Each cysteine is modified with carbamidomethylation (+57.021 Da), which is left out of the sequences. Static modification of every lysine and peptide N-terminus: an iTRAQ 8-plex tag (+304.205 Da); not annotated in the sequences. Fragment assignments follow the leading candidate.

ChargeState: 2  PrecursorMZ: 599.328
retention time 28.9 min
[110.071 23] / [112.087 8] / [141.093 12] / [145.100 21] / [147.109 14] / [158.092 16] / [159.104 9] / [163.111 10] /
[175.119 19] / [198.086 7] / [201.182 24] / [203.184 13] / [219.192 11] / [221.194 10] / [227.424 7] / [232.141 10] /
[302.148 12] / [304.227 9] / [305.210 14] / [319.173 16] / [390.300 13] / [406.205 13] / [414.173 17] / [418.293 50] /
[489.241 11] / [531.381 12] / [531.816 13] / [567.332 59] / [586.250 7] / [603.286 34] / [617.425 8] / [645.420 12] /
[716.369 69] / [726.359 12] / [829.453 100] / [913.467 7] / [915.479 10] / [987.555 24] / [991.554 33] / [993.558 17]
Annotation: 175.119 y1 | 232.141 y2 | 319.173 y3 | 406.205 y4 | 418.293 b1 | 531.381 b2 | 645.420 b3 | 158.092 y1-NH3 | 302.148 y3-NH3 | 489.241 y5-CH4SO | 603.286 y6-CH4SO | 716.369 y7-CH4SO | 390.300 a1 | 617.425 a3 | 567.332 parent-CH4SO 2+ | 112.087 imm. R-NH3
Peptide candidates:
1) ILNM(+15.99)SSGR - high
Modifications: oxidation on M4; Molecular formula: C42[13C]7H88N15[15N]O16S; Calculated monoisotopic mass: 1196.6490 Da; Matched intensity: 46%; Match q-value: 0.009; Neutral mass: 1196.641 Da

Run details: This one is from Capra hircus. Sample details: strain: Anhui white goat; material: ovary; itraq mix: prepubertal and pubertal ovaries. Proteolysis: trypsin. MS instrument: Q Exactive HF.